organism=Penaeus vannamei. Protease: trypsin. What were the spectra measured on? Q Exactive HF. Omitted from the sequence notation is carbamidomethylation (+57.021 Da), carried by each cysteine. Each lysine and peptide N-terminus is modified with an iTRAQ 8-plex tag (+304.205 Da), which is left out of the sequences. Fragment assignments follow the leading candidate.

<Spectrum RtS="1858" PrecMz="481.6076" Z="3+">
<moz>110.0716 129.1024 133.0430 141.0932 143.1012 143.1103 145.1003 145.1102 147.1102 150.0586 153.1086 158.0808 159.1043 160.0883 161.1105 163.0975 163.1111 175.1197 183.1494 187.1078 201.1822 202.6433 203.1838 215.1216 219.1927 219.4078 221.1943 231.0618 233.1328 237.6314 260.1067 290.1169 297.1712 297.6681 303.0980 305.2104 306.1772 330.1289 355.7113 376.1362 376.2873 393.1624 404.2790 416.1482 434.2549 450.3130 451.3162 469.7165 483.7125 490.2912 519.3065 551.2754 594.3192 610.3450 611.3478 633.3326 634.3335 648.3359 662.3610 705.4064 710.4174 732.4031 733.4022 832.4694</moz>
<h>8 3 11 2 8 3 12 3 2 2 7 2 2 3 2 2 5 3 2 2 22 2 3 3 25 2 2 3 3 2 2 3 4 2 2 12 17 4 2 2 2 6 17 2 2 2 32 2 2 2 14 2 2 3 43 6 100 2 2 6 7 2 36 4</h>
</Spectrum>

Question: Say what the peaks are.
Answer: y1 +K at 451.3162, y2 +C at 611.3478, y2++ at 306.1772, y3 +V at 710.4174, y3++ at 355.7113, b1 +V at 404.2790, b2 +D at 519.3065, b3 +D at 634.3335, b4 +V at 733.4022, b5 +V at 832.4694, y2-NH3 at 594.3192, a1 at 376.2873, a4 at 705.4064, internal DD at 231.0618, internal VC at 260.1067, internal DDV at 330.1289, immonium C(cam) at 133.0430, cleaved tag at 305.2104

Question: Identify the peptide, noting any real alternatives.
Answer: VDDVVCK [0.98]

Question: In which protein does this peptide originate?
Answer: Fatty-acid binding protein (C7M84_012927, E2IH93), residues 123 to 129.

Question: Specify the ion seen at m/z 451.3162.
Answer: Peak at m/z 451.3162, assigned y1: the last residue (K), charge 1+.

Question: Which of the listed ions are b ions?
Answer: b1, b2, b3, b4 and b5.

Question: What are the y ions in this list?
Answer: y1, y2 and y3.